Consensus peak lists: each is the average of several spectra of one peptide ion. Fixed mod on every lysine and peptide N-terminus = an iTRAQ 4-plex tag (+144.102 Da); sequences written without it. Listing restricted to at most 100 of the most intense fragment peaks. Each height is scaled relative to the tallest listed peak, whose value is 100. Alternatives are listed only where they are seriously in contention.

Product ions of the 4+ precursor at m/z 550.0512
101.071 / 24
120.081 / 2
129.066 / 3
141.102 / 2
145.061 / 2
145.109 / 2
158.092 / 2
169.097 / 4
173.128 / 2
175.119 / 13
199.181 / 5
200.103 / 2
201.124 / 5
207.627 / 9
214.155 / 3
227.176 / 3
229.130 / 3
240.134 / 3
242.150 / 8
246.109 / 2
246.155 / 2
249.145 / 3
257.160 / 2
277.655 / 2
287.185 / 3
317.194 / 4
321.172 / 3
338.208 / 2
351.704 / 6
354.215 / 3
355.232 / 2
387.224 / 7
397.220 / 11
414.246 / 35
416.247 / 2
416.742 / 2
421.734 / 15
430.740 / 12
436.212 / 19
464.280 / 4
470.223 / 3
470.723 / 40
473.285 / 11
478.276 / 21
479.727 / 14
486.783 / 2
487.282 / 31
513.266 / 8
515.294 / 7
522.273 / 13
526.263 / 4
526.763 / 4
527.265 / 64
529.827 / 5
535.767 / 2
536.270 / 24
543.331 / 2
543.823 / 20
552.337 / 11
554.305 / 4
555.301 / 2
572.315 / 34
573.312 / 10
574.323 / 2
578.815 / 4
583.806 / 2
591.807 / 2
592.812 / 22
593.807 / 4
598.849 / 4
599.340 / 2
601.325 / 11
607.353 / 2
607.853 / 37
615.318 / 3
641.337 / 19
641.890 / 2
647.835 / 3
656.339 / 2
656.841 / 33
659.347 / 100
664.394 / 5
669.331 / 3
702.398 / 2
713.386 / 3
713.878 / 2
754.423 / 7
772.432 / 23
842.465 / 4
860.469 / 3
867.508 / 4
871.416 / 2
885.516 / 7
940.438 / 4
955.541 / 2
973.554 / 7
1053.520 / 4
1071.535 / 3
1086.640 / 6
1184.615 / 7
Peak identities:
* 175.119 = y1 +R
* 246.155 = y2 +A
* 317.194 = y3 +A
* 414.246 = y4 +P
* 207.627 = y4^2+
* 515.294 = y5 +T
* 572.315 = y6 +G
* 659.347 = y7 +S
* 772.432 = y8 +L
* 885.516 = y9 +L
* 871.416 = b5
* 436.212 = b5^2+
* 479.727 = b6^2+ +S
* 1071.535 = b7 +L
* 536.270 = b7^2+
* 1184.615 = b8 +L
* 592.812 = b8^2+
* 656.841 = b9^2+ +Q
* 713.386 = b10^2+ +L
* 158.092 = y1-17
* 229.130 = y2-17
* 397.220 = y4-17
* 249.145 = y5-18^2+
* 554.305 = y6-18
* 277.655 = y6-18^2+
* 641.337 = y7-18
* 321.172 = y7-18^2+
* 754.423 = y8-18
* 867.508 = y9-18
* 287.185 = b3-98^2+
* 702.398 = b4-98
* 351.704 = b4-98^2+
* 387.224 = b5-98^2+
* 860.469 = b6-98
* 940.438 = b6-18
* 430.740 = b6-98^2+
* 470.723 = b6-18^2+
* 973.554 = b7-98
* 1053.520 = b7-18
* 487.282 = b7-98^2+
* 527.265 = b7-18^2+
* 1086.640 = b8-98
* 543.823 = b8-98^2+
* 583.806 = b8-18^2+
* 607.853 = b9-98^2+
* 647.835 = b9-18^2+
* 664.394 = b10-98^2+
* 141.102 = internal-PA-28
* 145.061 = internal-SG
* 169.097 = internal-PA
* 173.128 = internal-SL-28
* 199.181 = internal-LL-28
* 201.124 = internal-SL
* 214.155 = internal-LQ-28
* 227.176 = internal-LL
* 240.134 = internal-PAA
* 242.150 = internal-LQ
* 246.109 = internal-SGT
* 355.232 = internal-LLQ
* 101.071 = imm. Q
* 145.109 = tag ion
* 555.301 = y6-18 isotope
* 573.312 = y6 isotope
* 574.323 = y6 2nd isotope
* 713.878 = b10^2+ isotope
Sequence: SKS(ph)EASLLQLLSGTPAAR, 0.65 / S(ph)KSEASLLQLLSGTPAAR, 0.35
Protein's organism: Mus musculus

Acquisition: Sample source (organism): Mus musculus. Fragmentation: HCD.